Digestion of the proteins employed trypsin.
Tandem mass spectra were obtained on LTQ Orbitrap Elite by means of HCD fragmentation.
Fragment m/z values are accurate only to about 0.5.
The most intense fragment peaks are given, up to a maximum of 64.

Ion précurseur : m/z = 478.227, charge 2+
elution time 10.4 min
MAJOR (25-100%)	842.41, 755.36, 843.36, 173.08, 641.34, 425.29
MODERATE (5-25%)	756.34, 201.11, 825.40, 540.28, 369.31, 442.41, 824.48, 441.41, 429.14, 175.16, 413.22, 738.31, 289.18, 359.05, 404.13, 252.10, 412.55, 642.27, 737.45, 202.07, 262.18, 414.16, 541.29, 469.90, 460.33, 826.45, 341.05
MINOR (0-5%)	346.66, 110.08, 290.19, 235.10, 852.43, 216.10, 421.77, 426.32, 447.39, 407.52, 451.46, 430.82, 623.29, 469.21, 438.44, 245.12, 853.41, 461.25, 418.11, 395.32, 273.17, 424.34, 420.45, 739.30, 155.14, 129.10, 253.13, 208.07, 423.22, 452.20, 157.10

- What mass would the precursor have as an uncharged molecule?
  Result 954.439 Da; calc: (m/z − 1.00728) × 2.

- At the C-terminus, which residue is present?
  Arginine, symbol R.

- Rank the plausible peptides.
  {"ISNTDYSR": "secure, 99%"}

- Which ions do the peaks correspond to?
  175.16 [y1]; 262.18 [y2]; 425.29 [y3]; 540.28 [y4]; 641.34 [y5]; 755.36 [y6]; 842.41 [y7]; 201.11 [b2]; 157.10 [y1-H2O]; 245.12 [y2-NH3]; 623.29 [y5-H2O]; 737.45 [y6-H2O]; 738.31 [y6-NH3]; 369.31 [y6-H2O++]; 824.48 [y7-H2O]; 825.40 [y7-NH3]; 173.08 [a2]; 426.32 [y3 M+1]; 541.29 [y4 M+1]; 642.27 [y5 M+1]; 739.30 [y6-NH3 M+1]; 756.34 [y6 M+1]; 826.45 [y7-NH3 M+1]; 843.36 [y7 M+1]

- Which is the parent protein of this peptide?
  Hemerythrin-like metal-binding protein (Ccel_2484, B8I647, Ruminiclostridium cellulolyticum), residues 89 to 96.